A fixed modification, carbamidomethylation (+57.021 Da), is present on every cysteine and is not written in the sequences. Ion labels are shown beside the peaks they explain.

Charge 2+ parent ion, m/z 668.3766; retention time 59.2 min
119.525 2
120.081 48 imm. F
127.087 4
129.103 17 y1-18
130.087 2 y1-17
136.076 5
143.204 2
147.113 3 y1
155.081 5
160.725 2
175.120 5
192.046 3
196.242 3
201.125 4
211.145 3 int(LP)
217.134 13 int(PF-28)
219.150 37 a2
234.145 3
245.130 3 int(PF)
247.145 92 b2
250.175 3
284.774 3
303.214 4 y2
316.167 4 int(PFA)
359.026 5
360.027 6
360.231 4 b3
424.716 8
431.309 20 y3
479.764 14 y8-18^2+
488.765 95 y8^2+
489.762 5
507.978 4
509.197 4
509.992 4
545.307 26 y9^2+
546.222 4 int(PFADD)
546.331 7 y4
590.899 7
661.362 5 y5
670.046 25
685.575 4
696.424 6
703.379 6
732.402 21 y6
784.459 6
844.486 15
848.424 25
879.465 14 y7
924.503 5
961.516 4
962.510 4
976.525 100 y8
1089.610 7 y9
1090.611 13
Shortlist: {"VFLPFADDKRK": 0.99}
Modifications: none | Theoretical neutral mass: 1334.7347 Da | Mass error: +3.0 ppm | Bonds covered: 9 of 10 | Protein match: X-ray repair cross-complementing protein 6 (XRCC6, P12956) | Protein positions: 435-445 | Taxon: Homo sapiens | Measured neutral mass: 1334.739 Da

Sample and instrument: The sample under study is from Homo sapiens. MS2 fragmentation method: HCD.